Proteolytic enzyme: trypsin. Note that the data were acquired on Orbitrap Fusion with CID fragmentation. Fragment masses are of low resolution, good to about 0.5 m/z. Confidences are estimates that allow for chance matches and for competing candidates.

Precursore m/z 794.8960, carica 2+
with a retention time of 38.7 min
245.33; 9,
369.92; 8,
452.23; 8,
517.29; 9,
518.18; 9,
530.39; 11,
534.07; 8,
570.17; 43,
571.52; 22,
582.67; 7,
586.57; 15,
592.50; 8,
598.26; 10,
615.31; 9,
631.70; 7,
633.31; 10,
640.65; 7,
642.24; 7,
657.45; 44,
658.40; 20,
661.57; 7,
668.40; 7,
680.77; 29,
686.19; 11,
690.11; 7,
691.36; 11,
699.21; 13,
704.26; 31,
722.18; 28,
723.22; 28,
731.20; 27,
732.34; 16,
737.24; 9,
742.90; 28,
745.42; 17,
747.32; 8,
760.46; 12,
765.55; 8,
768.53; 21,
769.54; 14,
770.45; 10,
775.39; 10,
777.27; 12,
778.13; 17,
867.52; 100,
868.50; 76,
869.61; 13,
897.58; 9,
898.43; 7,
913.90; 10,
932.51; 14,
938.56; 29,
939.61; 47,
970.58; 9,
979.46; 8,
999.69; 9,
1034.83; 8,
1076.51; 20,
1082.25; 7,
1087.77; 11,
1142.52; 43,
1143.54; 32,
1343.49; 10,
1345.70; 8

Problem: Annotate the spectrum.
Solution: 570.17 = y6; 633.31 = b6-H2O; 657.45 = y7; 658.40 = y7 isotope; 704.26 = b7-H2O; 722.18 = b7; 867.52 = y9; 932.51 = b9; 938.56 = y10; 1076.51 = b11; 1142.52 = y12; 1143.54 = y12 isotope; 1343.49 = b14

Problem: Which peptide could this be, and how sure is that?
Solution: TSEEGM[Oxidation]APLSGPAVAR
Estimated probability: 0.99
Could also be: none in contention

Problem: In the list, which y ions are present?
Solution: y6, y7, y9, y10 and y12.